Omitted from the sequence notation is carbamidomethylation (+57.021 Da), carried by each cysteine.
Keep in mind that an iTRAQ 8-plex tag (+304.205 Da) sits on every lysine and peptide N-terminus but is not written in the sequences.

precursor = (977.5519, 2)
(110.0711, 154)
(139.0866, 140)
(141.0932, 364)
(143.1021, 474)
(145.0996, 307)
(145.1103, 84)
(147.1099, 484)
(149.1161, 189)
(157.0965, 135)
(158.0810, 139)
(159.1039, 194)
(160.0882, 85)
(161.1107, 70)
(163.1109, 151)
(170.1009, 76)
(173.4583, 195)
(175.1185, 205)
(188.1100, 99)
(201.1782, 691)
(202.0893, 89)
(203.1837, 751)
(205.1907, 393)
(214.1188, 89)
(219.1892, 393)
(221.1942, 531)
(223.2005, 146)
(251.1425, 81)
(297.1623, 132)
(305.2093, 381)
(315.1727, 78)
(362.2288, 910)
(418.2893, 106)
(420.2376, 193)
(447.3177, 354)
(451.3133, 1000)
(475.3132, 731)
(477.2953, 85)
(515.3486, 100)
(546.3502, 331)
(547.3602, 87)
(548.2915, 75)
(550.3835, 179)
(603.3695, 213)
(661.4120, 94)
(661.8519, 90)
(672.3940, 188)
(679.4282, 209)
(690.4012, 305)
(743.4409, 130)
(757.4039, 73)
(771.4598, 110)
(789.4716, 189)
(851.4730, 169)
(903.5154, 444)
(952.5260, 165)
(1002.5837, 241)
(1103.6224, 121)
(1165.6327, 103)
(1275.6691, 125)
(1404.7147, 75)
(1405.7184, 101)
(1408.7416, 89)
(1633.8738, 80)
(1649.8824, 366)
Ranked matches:
1. GIAGSVNVTGDEVK (near certain, 99%)
Modifications: only the fixed ones; Elemental formula: C70[13C]14H144N22[15N]2O28; Error: -5.1 ppm; Termini: one end was not made by the enzyme; Stretches of unproven order: G10-D11
Fragment matches:
(110.0711, 154) "unassigned"
(139.0866, 140) "unassigned"
(141.0932, 364) "unassigned"
(143.1021, 474) "unassigned"
(145.0996, 307) "unassigned"
(145.1103, 84) "unassigned"
(147.1099, 484) "unassigned"
(149.1161, 189) "unassigned"
(157.0965, 135) "unassigned"
(158.0810, 139) "unassigned"
(159.1039, 194) "unassigned"
(160.0882, 85) "unassigned"
(161.1107, 70) "unassigned"
(163.1109, 151) "unassigned"
(170.1009, 76) "unassigned"
(173.4583, 195) "unassigned"
(175.1185, 205) "unassigned"
(188.1100, 99) "unassigned"
(201.1782, 691) "unassigned"
(202.0893, 89) "unassigned"
(203.1837, 751) "unassigned"
(205.1907, 393) "unassigned"
(214.1188, 89) "int. VN"
(219.1892, 393) "unassigned"
(221.1942, 531) "unassigned"
(223.2005, 146) "unassigned"
(251.1425, 81) "unassigned"
(297.1623, 132) "unassigned"
(305.2093, 381) "whole tag"
(315.1727, 78) "unassigned"
(362.2288, 910) "b1+"
(418.2893, 106) "unassigned"
(420.2376, 193) "unassigned"
(447.3177, 354) "a2+"
(451.3133, 1000) "y1+"
(475.3132, 731) "b2+"
(477.2953, 85) "unassigned"
(515.3486, 100) "unassigned"
(546.3502, 331) "b3+"
(547.3602, 87) "unassigned"
(548.2915, 75) "unassigned"
(550.3835, 179) "y2+"
(603.3695, 213) "b4+"
(661.4120, 94) "y3-H2O+"
(661.8519, 90) "unassigned"
(672.3940, 188) "b5-H2O+"
(679.4282, 209) "y3+"
(690.4012, 305) "b5+"
(743.4409, 130) "unassigned"
(757.4039, 73) "unassigned"
(771.4598, 110) "b6-H2O+"
(789.4716, 189) "b6+"
(851.4730, 169) "y5+"
(903.5154, 444) "b7+"
(952.5260, 165) "y6+"
(1002.5837, 241) "b8+"
(1103.6224, 121) "b9+"
(1165.6327, 103) "y8+"
(1275.6691, 125) "b11+"
(1404.7147, 75) "b12+"
(1405.7184, 101) "b12+ M+1"
(1408.7416, 89) "y11+"
(1633.8738, 80) "unassigned"
(1649.8824, 366) "unassigned"

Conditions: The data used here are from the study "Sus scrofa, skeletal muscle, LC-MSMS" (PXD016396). The sample analysed here came from Sus scrofa domesticus. Conditions of this sample: run type: fraction series; strain: Duroc x Landrace x Large White crossbred; material: longissimus dorsi skeletal muscle; multiplexed diets: control (1.31% lysine), lysine deficiency (0.83% lysine), lysine rescue, pooled reference; fraction: 10. The peptides come from proteins digested with trypsin. MS instrument: Orbitrap Fusion | fragmentation: HCD.